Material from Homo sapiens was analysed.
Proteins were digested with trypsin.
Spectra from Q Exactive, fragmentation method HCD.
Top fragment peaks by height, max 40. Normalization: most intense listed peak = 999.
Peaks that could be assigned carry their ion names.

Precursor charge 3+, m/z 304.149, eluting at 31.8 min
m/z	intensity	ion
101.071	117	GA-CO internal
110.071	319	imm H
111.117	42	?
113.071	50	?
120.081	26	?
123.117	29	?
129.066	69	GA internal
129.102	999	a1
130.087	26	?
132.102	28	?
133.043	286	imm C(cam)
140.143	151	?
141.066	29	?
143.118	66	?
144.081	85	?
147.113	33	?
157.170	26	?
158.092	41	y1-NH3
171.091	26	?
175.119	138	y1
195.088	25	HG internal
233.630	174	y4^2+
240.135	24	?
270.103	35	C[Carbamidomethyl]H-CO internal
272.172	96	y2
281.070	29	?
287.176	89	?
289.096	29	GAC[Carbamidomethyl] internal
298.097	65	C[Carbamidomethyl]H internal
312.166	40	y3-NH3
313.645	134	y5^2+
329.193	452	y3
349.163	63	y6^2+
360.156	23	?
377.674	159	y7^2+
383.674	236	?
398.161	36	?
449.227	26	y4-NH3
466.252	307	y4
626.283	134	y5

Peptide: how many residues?
The peptide has 8 residues.

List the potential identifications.
1. [Carbamidomethyl]-VGAC[Carbamidomethyl]HGPR (90%)